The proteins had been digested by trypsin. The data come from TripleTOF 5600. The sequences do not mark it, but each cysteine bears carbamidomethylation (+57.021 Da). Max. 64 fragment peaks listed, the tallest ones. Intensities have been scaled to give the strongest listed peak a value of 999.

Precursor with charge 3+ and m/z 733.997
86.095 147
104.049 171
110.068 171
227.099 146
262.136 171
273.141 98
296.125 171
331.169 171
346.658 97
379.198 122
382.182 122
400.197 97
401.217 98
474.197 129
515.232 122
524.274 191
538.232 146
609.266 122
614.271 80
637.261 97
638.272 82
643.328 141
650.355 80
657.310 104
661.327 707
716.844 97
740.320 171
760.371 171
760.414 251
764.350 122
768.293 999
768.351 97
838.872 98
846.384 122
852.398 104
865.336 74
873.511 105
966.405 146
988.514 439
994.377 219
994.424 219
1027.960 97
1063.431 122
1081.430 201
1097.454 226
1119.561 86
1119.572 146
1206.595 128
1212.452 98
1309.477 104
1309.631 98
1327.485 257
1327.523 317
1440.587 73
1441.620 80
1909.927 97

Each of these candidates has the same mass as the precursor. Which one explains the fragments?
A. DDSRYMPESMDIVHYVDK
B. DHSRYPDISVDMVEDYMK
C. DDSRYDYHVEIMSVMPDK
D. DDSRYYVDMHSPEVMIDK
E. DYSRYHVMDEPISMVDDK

A, which is DDSRYMPESMDIVHYVDK. For the b and y ions, the match counts are 18 for A, 0 for B, 4 for C, 3 for D and 1 for E.

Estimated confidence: 99%
Peak identities: [(262.14, "y2+"), (524.27, "y4+"), (661.33, "y5+"), (331.17, "y5++"), (988.51, "y8+"), (1119.56, "y9+"), (1206.60, "y10+"), (716.84, "y12++"), (657.31, "y16+++"), (474.20, "b4+"), (637.26, "b5+"), (768.29, "b6+"), (865.34, "b7+"), (994.38, "b8+"), (1081.43, "b9+"), (1212.45, "b10+"), (1327.49, "b11+"), (1440.59, "b12+"), (838.87, "b14++"), (643.33, "y5-H2O+"), (1063.43, "b9-H2O+"), (1309.48, "b11-H2O+"), (609.27, "a5+"), (966.41, "a8+"), (400.20, "int. VHY"), (86.10, "imm(L/I)")]